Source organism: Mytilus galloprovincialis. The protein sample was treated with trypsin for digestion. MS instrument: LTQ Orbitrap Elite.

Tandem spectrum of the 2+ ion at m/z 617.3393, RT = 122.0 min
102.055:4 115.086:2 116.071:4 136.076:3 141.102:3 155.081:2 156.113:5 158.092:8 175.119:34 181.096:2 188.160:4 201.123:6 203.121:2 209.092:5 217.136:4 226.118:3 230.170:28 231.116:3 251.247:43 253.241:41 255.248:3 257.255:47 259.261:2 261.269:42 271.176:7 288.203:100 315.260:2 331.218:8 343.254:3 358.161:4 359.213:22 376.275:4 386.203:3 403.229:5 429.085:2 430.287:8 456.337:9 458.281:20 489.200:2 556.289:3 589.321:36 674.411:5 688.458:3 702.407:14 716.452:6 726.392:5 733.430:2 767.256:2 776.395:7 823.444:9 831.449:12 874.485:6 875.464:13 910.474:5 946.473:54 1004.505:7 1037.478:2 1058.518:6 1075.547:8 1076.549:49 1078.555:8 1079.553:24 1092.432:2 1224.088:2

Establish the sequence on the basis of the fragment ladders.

Precursor neutral mass is 1232.664 Da (m/z 617.3393, charge state 2+).

y ions in order from the C-terminus, measured from water plus a proton (19.018):
y1 175.119: +156.101 = R
y2 288.203: +113.084 = L/I
y3 403.229: +115.026 = D
y? 776.395: +373.166 = a gap, left open
y? 875.464: +99.069 = V
Subtract the last y ion from the whole peptide (MH+): 358.21 = E with the terminal +229.16

b series, read from the N-terminus, starting from a proton (1.007):
b1 359.213: +358.206 = E with the terminal +229.16
b2 458.281: +99.068 = V
b3 589.321: +131.040 = M
b4 702.407: +113.086 = L/I
b5 831.449: +129.042 = E
b6 946.473: +115.024 = D
From the end of the b ladder to the whole peptide (MH+, less water): 269.19 = possibly L/I + R

The matching sequence is (tmt)-EVMLEDLR, which has a calculated mass of 1232.664 Da. The mass differences alone cannot distinguish L from I.

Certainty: firm, 99%
Marked peaks:
102.055 → immonium E
158.092 → y1-NH3
175.119 → y1
203.121 → int. VM-CO
230.170 → cleaved tag
231.116 → int. VM
271.176 → y2-NH3
288.203 → y2
331.218 → a1
358.161 → int. LED
359.213 → b1
386.203 → y3-NH3
403.229 → y3
430.287 → a2
458.281 → b2
489.200 → int. MLED
589.321 → b3
674.411 → a4
702.407 → b4
776.395 → y6
831.449 → b5
875.464 → y7
946.473 → b6